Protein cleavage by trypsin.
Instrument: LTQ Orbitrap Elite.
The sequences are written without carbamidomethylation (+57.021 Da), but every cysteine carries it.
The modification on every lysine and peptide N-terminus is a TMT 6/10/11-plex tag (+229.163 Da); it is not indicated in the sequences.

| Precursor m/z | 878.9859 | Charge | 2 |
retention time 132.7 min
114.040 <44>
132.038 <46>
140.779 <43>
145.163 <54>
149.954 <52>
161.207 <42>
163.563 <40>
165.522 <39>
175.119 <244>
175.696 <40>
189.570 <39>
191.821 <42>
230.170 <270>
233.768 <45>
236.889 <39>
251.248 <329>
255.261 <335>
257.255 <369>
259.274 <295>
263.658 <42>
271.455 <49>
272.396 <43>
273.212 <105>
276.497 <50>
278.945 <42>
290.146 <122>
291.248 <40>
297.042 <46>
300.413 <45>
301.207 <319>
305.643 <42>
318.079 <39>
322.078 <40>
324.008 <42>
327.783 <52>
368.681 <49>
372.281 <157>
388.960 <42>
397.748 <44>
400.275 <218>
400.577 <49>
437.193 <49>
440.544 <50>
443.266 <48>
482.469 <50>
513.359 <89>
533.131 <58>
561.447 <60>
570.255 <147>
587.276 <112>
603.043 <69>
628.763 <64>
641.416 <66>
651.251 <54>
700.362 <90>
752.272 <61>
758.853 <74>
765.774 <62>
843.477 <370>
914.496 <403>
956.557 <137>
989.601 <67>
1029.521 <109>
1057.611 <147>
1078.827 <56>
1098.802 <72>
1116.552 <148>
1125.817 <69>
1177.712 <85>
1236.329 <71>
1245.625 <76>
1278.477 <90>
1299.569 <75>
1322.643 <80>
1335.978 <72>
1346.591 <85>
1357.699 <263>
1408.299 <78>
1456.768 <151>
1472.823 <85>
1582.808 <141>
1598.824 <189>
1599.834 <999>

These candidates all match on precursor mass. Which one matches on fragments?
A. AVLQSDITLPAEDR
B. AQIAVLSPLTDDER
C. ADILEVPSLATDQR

Candidate A. The matched b and y ions number 16 for A, 3 for B and 3 for C.

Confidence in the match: 99%
Annotation: 175.119 [y(1)], 230.170 [whole tag], 273.212 [a(1)], 290.146 [y(2)], 301.207 [b(1)], 372.281 [a(2)], 400.275 [b(2)], 513.359 [b(3)], 570.255 [y(5)-NH3], 587.276 [y(5)], 641.416 [b(4)], 700.362 [y(6)], 843.477 [b(6)], 914.496 [y(8)], 956.557 [b(7)], 1029.521 [y(9)], 1057.611 [b(8)], 1116.552 [y(10)], 1357.699 [y(12)], 1456.768 [y(13)]